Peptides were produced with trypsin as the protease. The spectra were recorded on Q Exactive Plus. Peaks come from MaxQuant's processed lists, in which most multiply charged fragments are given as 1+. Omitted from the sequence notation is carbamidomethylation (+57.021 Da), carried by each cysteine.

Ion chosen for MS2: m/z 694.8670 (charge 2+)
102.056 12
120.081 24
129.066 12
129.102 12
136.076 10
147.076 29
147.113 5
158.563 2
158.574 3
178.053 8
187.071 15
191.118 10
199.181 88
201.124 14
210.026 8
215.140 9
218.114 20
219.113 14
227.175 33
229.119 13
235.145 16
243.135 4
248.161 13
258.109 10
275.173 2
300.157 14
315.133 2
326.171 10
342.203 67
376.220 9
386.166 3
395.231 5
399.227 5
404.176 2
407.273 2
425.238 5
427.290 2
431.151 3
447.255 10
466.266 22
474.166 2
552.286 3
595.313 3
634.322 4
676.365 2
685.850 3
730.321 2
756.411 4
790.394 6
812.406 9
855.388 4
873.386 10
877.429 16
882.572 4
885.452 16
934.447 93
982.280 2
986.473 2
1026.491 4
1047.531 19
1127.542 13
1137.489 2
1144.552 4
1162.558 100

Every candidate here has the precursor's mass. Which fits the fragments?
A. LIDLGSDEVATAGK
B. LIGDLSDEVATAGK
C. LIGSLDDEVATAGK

(A)
b and y ions matched in the spectrum: 11 for A, 9 for B and 7 for C.

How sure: 99%
Labelled peaks: 147.113 y1; 275.173 y3; 376.220 y4; 447.255 y5; 790.394 y8; 877.429 y9; 934.447 y10; 1047.531 y11; 1162.558 y12; 227.175 b2; 342.203 b3; 129.102 y1-18; 1144.552 y12-18; 199.181 a2; 129.066 int. AG; 201.124 int. ID-28; 229.119 int. ID; 300.157 int. EVA; 399.227 int. IDLG; 102.056 immonium E